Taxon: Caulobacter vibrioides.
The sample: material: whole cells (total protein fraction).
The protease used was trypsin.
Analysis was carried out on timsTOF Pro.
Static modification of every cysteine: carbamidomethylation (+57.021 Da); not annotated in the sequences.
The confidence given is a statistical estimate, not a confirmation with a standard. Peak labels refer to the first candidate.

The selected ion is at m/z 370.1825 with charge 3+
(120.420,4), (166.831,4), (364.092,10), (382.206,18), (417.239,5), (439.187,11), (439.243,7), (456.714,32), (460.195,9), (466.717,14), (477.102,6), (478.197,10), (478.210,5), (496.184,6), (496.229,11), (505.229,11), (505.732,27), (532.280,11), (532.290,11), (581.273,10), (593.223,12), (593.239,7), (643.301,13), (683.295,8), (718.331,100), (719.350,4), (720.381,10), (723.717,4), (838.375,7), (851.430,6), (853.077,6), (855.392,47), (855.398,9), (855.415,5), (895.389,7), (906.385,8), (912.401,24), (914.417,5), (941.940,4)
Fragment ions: 417.239 -> y3 | 456.714 -> y8++ | 496.229 -> y9-H2O++ | 505.229 -> y9++ | 532.280 -> y4 | 593.223 -> internal-PGHGED | 643.301 -> y5-H2O | 718.331 -> y6 | 838.375 -> y7-NH3 | 855.398 -> y7 | 895.389 -> y8-NH3 | 912.401 -> y8
Peptide call: VPGHGEDLER [99%]
Modified residues: none
Monoisotopic mass: 1107.5309 Da
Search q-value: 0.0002
Measured neutral mass: 1107.526 Da
Order not shown by the fragments: G5-E6, L8-R10